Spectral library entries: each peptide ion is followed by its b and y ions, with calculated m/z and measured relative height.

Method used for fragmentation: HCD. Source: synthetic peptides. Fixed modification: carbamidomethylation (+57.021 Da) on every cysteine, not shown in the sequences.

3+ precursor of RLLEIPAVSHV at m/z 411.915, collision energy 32
1. (118.086 11) "y1"
2. (255.145 18) "y2"
3. (270.192 4) "b2"
4. (305.171 23) "y6²⁺"
5. (342.177 20) "y3"
6. (383.277 16) "b3"
7. (441.246 8) "y4"
8. (512.319 100) "b4"
9. (609.336 20) "y6"
10. (625.403 15) "b5"

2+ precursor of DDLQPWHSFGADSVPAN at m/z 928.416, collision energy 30
1. (133.061 5) "y1"
2. (204.098 12) "y2"
3. (231.061 1) "b2"
4. (301.151 100) "y3"
5. (344.145 4) "b3"
6. (400.219 2) "y4"
7. (472.204 3) "b4"
8. (569.257 1) "b5"
9. (728.810 1) "b13²⁺"
10. (755.336 2) "b6"
11. (892.395 7) "b7"
12. (979.427 5) "b8"
13. (1126.495 3) "b9"
14. (1183.517 2) "b10"
15. (1254.554 3) "b11"
16. (1369.581 5) "b12"
17. (1384.628 2) "y13"
18. (1456.613 8) "b13"
19. (1555.681 12) "b14"

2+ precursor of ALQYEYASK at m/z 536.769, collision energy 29
1. (147.113 7) "y1"
2. (185.128 51) "b2"
3. (234.145 24) "y2"
4. (299.148 1) "y5²⁺"
5. (305.182 27) "y3"
6. (313.187 19) "b3"
7. (380.679 1) "y6²⁺"
8. (444.709 13) "y7²⁺"
9. (468.245 37) "y4"
10. (476.250 2) "b4"
11. (501.251 6) "y8²⁺"
12. (597.288 29) "y5"
13. (605.293 1) "b5"
14. (760.351 100) "y6"
15. (768.356 1) "b6"
16. (888.410 73) "y7"
17. (1001.494 2) "y8"

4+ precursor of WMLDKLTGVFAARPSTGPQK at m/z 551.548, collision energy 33
1. (147.113 21) "y1"
2. (318.127 12) "b2"
3. (372.224 6) "y3"
4. (387.212 8) "y11³⁺"
5. (420.235 1) "y12³⁺"
6. (429.246 6) "y4"
7. (431.211 1) "b3"
8. (435.743 3) "y8²⁺"
9. (471.262 18) "y9²⁺"
10. (473.247 2) "b8²⁺"
11. (506.780 45) "y10²⁺"
12. (530.293 3) "y5"
13. (546.238 2) "b4"
14. (553.318 17) "y16³⁺"
15. (580.315 100) "y11²⁺"
16. (591.660 16) "y17³⁺"
17. (629.355 37) "y18³⁺"
18. (629.849 14) "y12²⁺"
19. (658.359 66) "y13²⁺"
20. (667.352 7) "b12²⁺"
21. (673.035 64) "y19³⁺"
22. (686.359 1) "b19³⁺"
23. (708.883 88) "y14²⁺"
24. (714.378 13) "y7"
25. (765.425 40) "y15²⁺"
26. (787.417 3) "b6"
27. (829.473 7) "y16²⁺"
28. (870.479 4) "y8"
29. (886.986 12) "y17²⁺"
30. (941.516 4) "y9"
31. (943.528 2) "y18²⁺"
32. (945.486 5) "b8"
33. (1012.553 4) "y10"
34. (1044.555 2) "b9"
35. (1159.622 5) "y11"

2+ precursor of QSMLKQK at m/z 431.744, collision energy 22
1. (147.113 57) "y1"
2. (216.098 40) "b2"
3. (258.679 3) "y4²⁺"
4. (275.171 39) "y2"
5. (324.199 23) "y5²⁺"
6. (347.138 18) "b3"
7. (358.692 10) "b6²⁺"
8. (367.715 20) "y6²⁺"
9. (403.266 82) "y3"
10. (460.222 10) "b4"
11. (516.350 68) "y4"
12. (588.317 15) "b5"
13. (647.391 100) "y5"
14. (716.376 38) "b6"
15. (734.423 63) "y6"

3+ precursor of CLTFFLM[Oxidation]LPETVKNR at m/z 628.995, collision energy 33
1. (175.119 7) "y1"
2. (258.666 1) "y4²⁺"
3. (274.122 20) "b2"
4. (289.162 3) "y2"
5. (309.190 2) "y5²⁺"
6. (375.170 14) "b3"
7. (417.257 8) "y3"
8. (422.238 21) "y7²⁺"
9. (478.780 6) "y8²⁺"
10. (516.325 5) "y4"
11. (522.238 1) "b4"
12. (552.298 7) "y9²⁺"
13. (608.840 11) "y10²⁺"
14. (617.373 12) "y5"
15. (669.307 5) "b5"
16. (682.374 10) "y11²⁺"
17. (746.416 7) "y6"
18. (755.908 6) "y12²⁺"
19. (782.391 4) "b6"
20. (806.432 10) "y13²⁺"
21. (843.468 100) "y7"
22. (929.426 1) "b7"
23. (956.552 23) "y8"
24. (1103.588 10) "y9"
25. (1216.672 4) "y10"
26. (1363.740 1) "y11"

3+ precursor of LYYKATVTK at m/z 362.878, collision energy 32
1. (147.113 45) "y1"
2. (248.160 84) "y2"
3. (277.155 6) "b2"
4. (324.208 13) "y6²⁺"
5. (347.229 24) "y3"
6. (405.740 16) "y7²⁺"
7. (448.277 33) "y4"
8. (487.271 10) "y8²⁺"
9. (519.314 100) "y5"
10. (639.350 1) "b5"
11. (647.409 86) "y6"
12. (740.398 1) "b6"
13. (810.472 24) "y7"

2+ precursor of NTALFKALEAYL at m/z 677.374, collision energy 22
1. (132.102 9) "y1"
2. (216.098 37) "b2"
3. (287.135 19) "b3"
4. (295.165 53) "y2"
5. (366.202 10) "y3"
6. (400.219 19) "b4"
7. (494.777 10) "b9²⁺"
8. (495.245 10) "y4"
9. (530.295 49) "b10²⁺"
10. (547.287 12) "b5"
11. (569.829 1) "y10²⁺"
12. (608.329 2) "y5"
13. (611.827 26) "b11²⁺"
14. (620.353 1) "y11²⁺"
15. (675.382 2) "b6"
16. (679.366 2) "y6"
17. (746.420 4) "b7"
18. (807.461 9) "y7"
19. (859.504 18) "b8"
20. (954.529 30) "y8"
21. (988.546 23) "b9"
22. (1059.583 100) "b10"
23. (1067.614 20) "y9"
24. (1138.651 22) "y10"
25. (1222.647 14) "b11"